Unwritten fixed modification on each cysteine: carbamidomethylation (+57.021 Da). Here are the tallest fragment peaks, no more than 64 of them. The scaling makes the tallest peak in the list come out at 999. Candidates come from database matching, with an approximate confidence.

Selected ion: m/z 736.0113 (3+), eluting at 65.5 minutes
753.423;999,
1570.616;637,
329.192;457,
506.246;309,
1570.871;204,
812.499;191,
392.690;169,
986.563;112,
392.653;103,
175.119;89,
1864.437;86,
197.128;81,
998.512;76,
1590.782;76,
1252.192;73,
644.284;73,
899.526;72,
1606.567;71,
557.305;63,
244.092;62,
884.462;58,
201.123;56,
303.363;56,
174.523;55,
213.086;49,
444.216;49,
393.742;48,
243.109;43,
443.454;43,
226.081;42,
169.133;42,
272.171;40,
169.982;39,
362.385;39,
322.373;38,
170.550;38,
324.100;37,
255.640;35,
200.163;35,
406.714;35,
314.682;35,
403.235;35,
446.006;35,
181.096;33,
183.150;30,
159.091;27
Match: LSAGDAEYCLQNMPVLN[Deamidated]GPR
Confidence: high, 99%
Next best: nothing close
PTMs: deamidation on N17
Matched intensity: 39%
Measured neutral mass: 2205.012 Da
Residues whose order the peaks leave open: L1-S2, A3-E7, Y8-Q11, P14-V15, L16-N17
Peak identities:
  175.119 y1
  201.123 b2
  244.092 AGD internal
  272.171 y2
  329.192 y3
  557.305 y5
  644.284 b7
  753.423 y7
  884.462 y8
  998.512 y9

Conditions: Organism: Schistosoma mansoni. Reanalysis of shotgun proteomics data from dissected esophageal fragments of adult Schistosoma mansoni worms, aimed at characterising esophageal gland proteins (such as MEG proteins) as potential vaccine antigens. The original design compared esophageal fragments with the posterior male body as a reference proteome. Conditions of this sample: material: esophageal fragment of adult worm; time: adult, 45 days after mouse infection. For digestion, trypsin was used. The experiment used Q Exactive HF as its mass spectrometer.